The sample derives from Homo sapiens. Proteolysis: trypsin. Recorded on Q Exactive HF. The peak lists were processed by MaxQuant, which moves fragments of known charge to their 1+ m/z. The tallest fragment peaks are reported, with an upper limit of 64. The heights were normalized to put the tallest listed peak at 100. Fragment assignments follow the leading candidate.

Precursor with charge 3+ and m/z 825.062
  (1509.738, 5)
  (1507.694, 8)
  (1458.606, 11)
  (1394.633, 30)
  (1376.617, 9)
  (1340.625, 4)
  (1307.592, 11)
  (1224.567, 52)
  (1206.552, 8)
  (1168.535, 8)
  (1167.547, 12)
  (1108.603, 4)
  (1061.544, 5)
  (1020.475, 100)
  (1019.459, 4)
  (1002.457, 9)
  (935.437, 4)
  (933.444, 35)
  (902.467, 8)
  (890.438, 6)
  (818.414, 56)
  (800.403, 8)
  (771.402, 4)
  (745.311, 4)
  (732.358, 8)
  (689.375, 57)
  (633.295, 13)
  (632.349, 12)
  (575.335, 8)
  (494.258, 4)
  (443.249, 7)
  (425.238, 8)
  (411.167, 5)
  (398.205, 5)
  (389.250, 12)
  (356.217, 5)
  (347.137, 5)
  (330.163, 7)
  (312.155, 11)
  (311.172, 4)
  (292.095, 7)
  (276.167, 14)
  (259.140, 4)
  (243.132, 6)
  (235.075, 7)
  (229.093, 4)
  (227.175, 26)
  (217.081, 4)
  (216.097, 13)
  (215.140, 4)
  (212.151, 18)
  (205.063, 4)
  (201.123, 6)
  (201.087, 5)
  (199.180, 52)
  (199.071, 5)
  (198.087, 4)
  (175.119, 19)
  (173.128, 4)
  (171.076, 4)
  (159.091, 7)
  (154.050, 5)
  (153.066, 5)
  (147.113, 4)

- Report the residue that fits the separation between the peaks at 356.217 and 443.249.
  The gap comes to 87.032. The residue that fits is serine (S), residue mass 87.032.

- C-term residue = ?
  Arginine [R].

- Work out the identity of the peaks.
  1020.475 -> y9; 689.375 -> y6; 818.414 -> y7; 1224.567 -> y11; 199.180 -> a2; 933.444 -> y8; 1394.633 -> y13-CH4SO; 227.175 -> b2; 175.119 -> y1; 276.167 -> y2; 216.097 -> int(SQ); 389.250 -> y3; 632.349 -> y5; 1167.547 -> y10; 312.155 -> int(IES-H2O); 1307.592 -> y12-CH4SO; 1002.457 -> y9-H2O; 800.403 -> y7-H2O; 575.335 -> y4; 1206.552 -> y11-H2O; 902.467 -> b8; 425.238 -> b4-H2O; 159.091 -> W immonium; 235.075 -> int(SM[+15.9949]); 330.163 -> int(IES); 292.095 -> int(SM[+15.9949]G); 443.249 -> b4; 243.132 -> int(IE); 201.123 -> int(SL); 199.071 -> int(ES-H2O); 356.217 -> b3; 347.137 -> int(SQM); 259.140 -> y2-NH3; 173.128 -> int(SL-CO); 215.140 -> int(LT); 205.063 -> int(M[+15.9949]G); 217.081 -> int(ES); 198.087 -> int(SQ-H2O)

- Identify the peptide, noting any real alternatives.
  LIESLSQMLSM[+15.9949]GFSDEGGWLTR
Estimated probability: 95%
Other contenders: LIESLSQM[+15.9949]LSMGFSDEGGWLTR (5%)
Too few site-determining ions to place the modification firmly.

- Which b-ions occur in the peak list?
  b2, b3, b4 and b8.

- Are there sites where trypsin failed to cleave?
  Missed sites: 0.

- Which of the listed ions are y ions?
  y1, y2, y3, y4, y5, y6, y7, y8, y9, y10 and y11.